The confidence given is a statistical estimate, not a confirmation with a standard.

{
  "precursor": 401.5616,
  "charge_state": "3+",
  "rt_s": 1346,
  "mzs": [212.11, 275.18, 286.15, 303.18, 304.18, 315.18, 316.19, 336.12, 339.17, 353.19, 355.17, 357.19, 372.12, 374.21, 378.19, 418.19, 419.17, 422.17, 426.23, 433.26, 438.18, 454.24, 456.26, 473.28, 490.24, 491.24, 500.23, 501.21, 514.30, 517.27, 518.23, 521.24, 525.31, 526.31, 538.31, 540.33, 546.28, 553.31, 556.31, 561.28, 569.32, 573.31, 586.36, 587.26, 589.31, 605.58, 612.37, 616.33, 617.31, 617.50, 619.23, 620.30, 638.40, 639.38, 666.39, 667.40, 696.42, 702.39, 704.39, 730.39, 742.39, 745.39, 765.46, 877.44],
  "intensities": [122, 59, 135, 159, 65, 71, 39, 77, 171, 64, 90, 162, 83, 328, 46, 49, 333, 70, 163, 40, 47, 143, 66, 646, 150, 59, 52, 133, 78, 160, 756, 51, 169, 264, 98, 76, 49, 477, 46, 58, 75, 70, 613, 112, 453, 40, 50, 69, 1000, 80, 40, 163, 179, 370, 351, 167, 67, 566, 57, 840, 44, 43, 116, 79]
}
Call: M[Oxidation]RDVVIVAAGR (prob. 0.99)
Mods: oxidation on M1
Elemental formula: C50H91N17O15S
Calculated monoisotopic mass: 1201.6601 Da
Error: +2.4 ppm
Matched intensity: 66%
Bond coverage: 6 of 10
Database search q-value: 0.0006
Explained peaks: 286.15 -> y3-NH3, 303.18 -> y3, 355.17 -> b3-CH4SO, 357.19 -> y4-NH3, 374.21 -> y4, 419.17 -> b3, 454.24 -> b4-CH4SO, 456.26 -> y5-NH3, 473.28 -> y5, 490.24 -> a4, 500.23 -> b4-H2O, 501.21 -> b4-NH3, 518.23 -> b4, 553.31 -> b5-CH4SO, 586.36 -> y6, 589.31 -> a5, 617.31 -> b5, 666.39 -> b6-CH4SO, 702.39 -> a6, 730.39 -> b6, 765.46 -> b7-CH4SO

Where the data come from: Proteins were proteolysed with trypsin. The experiment used timsTOF Pro as its mass spectrometer.